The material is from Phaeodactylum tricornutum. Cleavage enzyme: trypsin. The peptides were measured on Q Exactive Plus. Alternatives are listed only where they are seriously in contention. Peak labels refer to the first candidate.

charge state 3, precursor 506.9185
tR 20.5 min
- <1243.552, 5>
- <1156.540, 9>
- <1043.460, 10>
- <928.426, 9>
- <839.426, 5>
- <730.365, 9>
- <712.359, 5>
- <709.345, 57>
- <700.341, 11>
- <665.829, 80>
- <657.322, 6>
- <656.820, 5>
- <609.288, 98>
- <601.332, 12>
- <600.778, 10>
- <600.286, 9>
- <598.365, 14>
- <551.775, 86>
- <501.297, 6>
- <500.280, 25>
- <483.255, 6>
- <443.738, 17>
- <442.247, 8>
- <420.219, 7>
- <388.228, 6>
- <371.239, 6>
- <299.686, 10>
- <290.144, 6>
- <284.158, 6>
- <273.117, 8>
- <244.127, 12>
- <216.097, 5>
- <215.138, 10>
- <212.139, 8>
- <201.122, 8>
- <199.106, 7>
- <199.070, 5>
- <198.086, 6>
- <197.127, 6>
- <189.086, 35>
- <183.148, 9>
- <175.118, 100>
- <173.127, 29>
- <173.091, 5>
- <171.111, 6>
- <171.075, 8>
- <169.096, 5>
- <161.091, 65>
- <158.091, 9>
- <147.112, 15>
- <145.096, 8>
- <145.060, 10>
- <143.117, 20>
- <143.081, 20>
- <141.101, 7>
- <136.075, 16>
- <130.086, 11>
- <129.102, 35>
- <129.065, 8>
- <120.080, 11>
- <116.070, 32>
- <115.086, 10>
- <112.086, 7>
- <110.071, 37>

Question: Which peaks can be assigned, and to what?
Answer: 112.086 (Imm-R-17) | 158.091 (y1-17) | 161.091 (a2) | 171.075 (b2-18) | 171.111 (internal TP-28) | 173.127 (internal SI-28) | 175.118 (y1) | 189.086 (b2) | 199.106 (internal TP) | 201.122 (internal SI) | 273.117 (y2-17) | 284.158 (b3-18) | 290.144 (y2) | 443.738 (y7(2+)) | 483.255 (y4-17) | 500.280 (y4) | 551.775 (y9(2+)) | 600.286 (y10-18(2+)) | 600.778 (y10-17(2+)) | 601.332 (y5) | 609.288 (y10(2+)) | 656.820 (y11-18(2+)) | 657.322 (y11-17(2+)) | 665.829 (y11(2+)) | 700.341 (y12-18(2+)) | 709.345 (y12(2+)) | 712.359 (y6-18) | 730.365 (y6)

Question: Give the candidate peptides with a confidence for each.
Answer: TSIDSERETPIDR
ID confidence: firm, 99%

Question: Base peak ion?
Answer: The annotation at m/z 175.118 is y1, which stands for the last residue (R), charge 1+.

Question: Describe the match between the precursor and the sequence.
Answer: Taking 506.9180 as the calculated m/z, the error equals +1.0 ppm.

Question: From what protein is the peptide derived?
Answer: PDZ domain-containing protein (PHATRDRAFT_39961, B7GA35), residues 51 to 63.

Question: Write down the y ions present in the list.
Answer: y1, y2, y4, y5, y6, y7, y9, y10, y11 and y12.